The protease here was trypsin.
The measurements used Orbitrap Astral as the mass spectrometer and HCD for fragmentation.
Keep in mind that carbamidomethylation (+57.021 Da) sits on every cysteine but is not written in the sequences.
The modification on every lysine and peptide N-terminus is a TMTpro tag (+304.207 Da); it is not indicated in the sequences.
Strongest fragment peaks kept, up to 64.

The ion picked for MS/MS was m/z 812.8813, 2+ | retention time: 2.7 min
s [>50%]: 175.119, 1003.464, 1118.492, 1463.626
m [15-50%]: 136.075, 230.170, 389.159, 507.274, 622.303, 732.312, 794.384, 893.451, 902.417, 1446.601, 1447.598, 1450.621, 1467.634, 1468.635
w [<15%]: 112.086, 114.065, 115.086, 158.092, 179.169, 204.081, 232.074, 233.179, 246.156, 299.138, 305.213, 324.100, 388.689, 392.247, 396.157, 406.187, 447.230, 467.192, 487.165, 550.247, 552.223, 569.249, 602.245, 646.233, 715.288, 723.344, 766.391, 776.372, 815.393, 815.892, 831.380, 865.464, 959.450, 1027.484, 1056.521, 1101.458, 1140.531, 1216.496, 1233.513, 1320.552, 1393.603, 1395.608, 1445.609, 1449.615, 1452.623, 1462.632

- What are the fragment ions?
  175.12 y1
246.16 y2
406.19 y3
569.25 y4
732.31 y5
831.38 y6
902.42 y7
1003.46 y8
1118.49 y9
1233.51 y10
392.25 b1
507.27 b2
622.30 b3
723.34 b4
794.38 b5
893.45 b6
1056.52 b7
158.09 y1-NH3
389.16 y3-NH3
552.22 y4-NH3
715.29 y5-NH3
1101.46 y9-NH3
1216.50 y10-NH3
776.37 b5-H2O
766.39 a5
204.08 internal CA-CO
232.07 internal CA
324.10 internal YC
487.17 internal YYC
112.09 immonium R-NH3
136.08 immonium Y
305.21 tag ion

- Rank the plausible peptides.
  SDDTAVYYCAR [firm]

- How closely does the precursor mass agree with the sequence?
  We calculate m/z 812.8835, so the error is -2.7 ppm.

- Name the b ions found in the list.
  b1, b2, b3, b4, b5, b6 and b7.